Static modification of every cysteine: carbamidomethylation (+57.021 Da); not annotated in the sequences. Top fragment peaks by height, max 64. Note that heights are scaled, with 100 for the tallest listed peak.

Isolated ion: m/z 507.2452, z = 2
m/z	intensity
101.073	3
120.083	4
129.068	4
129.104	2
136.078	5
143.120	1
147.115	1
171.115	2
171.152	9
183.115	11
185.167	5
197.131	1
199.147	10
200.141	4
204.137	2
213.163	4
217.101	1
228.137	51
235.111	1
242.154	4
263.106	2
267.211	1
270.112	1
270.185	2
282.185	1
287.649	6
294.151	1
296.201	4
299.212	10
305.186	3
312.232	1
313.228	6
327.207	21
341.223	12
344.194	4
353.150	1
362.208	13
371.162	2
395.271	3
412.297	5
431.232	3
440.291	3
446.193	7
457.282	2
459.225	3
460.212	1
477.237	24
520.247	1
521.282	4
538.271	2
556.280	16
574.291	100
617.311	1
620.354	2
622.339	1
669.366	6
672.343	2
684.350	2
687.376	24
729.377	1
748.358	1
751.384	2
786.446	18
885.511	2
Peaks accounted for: y5 (622.339); y6 (751.384); b2 (263.106); a2 (235.111); immonium F (120.083)
Ranking:
1) FDEATFQR - 0.90
Chemical formula: C45H64N12O15; Mass error: +14.2 ppm; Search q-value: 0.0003; From protein: Pitrilysin family protein (RAK27_06505, A0AAW9K1V1); Position in protein: 125-132; Organism: Carnobacterium maltaromaticum; Precursor neutral mass: 1012.476 Da

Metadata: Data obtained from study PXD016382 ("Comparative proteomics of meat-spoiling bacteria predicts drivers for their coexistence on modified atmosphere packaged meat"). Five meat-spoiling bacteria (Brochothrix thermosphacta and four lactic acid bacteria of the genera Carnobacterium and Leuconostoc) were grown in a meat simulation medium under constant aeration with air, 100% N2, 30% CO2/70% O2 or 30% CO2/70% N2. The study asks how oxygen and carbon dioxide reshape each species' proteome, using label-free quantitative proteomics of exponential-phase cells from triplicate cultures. Sample conditions: material: bacterial cells; medium: meat simulation medium; time: exponential growth phase. The digesting enzyme was trypsin. MS/MS on Q Exactive HF-X, fragmentation by HCD.